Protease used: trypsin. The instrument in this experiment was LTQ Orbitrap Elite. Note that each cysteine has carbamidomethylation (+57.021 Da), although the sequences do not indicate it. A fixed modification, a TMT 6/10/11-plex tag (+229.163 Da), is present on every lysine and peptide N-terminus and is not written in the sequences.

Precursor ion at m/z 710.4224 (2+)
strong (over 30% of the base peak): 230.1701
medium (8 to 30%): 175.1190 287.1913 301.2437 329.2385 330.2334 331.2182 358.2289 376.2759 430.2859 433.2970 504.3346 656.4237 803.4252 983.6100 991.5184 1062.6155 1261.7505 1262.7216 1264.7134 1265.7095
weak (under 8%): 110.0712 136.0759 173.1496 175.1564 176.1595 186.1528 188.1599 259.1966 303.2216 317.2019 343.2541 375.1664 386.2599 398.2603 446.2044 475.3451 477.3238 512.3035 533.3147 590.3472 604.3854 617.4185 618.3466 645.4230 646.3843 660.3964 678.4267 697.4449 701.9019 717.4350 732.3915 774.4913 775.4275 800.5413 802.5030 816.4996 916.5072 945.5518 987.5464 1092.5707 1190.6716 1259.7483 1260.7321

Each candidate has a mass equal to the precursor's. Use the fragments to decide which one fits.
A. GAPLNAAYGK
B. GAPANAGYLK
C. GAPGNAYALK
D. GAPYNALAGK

D fits best. Count the b and y ions that match: 6 for A, 4 for B, 5 for C and 13 for D.

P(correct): 0.99
Fragment matches:
376.28	y1
433.30	y2
504.33	y3
617.42	y4
802.50	y6
1062.62	y8
287.19	b1
358.23	b2
618.35	b4
732.39	b5
803.43	b6
916.51	b7
987.55	b8
259.20	a1
330.23	a2
590.35	a4
775.43	a6
701.90	precursor-NH3²⁺
375.17	internal-PYN
446.20	internal-APYN
136.08	immonium Y
230.17	intact tag